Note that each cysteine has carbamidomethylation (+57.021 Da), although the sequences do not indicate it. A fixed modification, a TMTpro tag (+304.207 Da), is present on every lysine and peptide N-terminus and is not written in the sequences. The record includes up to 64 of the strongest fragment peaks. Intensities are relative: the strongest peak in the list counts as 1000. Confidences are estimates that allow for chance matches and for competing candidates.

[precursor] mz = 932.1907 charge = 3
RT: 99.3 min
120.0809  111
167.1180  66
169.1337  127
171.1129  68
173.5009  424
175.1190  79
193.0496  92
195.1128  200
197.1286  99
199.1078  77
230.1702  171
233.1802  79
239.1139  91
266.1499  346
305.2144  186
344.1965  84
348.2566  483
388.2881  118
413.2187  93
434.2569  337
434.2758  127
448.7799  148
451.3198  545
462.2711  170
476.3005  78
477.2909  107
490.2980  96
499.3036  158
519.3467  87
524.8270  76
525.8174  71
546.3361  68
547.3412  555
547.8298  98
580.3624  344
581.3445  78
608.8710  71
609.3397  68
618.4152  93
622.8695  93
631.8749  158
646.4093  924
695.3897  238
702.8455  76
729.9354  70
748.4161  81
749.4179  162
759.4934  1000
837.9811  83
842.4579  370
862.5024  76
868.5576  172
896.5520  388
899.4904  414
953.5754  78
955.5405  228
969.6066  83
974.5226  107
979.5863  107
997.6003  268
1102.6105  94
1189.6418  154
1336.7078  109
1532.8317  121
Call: ELVLHTPPAPVFSFLFDEK [99%]
Modified residues: only the fixed ones
Calculated monoisotopic mass: 2793.5602 Da
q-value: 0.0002
Protein's organism: Rattus norvegicus
Identified fragments:
- F immonium, 120.0809
- int(PP-CO), 167.1180
- int(PV-CO), 169.1337
- int(TP-CO), 171.1129
- int(PP), 195.1128
- int(PV), 197.1286
- int(TP), 199.1078
- int(HT), 239.1139
- int(PPA), 266.1499
- tag ion, 305.2144
- int(PVF), 344.1965
- y4-NH3²⁺, 413.2187
- b1, 434.2569
- b5²⁺, 448.7799
- y1, 451.3198
- int(PPAPV), 462.2711
- b6-H2O²⁺, 490.2980
- b6²⁺, 499.3036
- a2, 519.3467
- b2, 547.3412
- b7²⁺, 547.8298
- y2, 580.3624
- int(PPAPVF), 609.3397
- a3, 618.4152
- b9-H2O²⁺, 622.8695
- b9²⁺, 631.8749
- b3, 646.4093
- y3, 695.3897
- b11²⁺, 729.9354
- b4, 759.4934
- b13-H2O²⁺, 837.9811
- y4, 842.4579
- a5, 868.5576
- b5, 896.5520
- y13²⁺, 899.4904
- y5, 955.5405
- a6, 969.6066
- b6-H2O, 979.5863
- b6, 997.6003
- y6, 1102.6105
- y7, 1189.6418
- y8, 1336.7078
- y10, 1532.8317

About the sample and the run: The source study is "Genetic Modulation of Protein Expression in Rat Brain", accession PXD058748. The sample material stems from Rattus norvegicus. Sample conditions: material: whole brain. enzyme=trypsin. Setup: Orbitrap Fusion, HCD.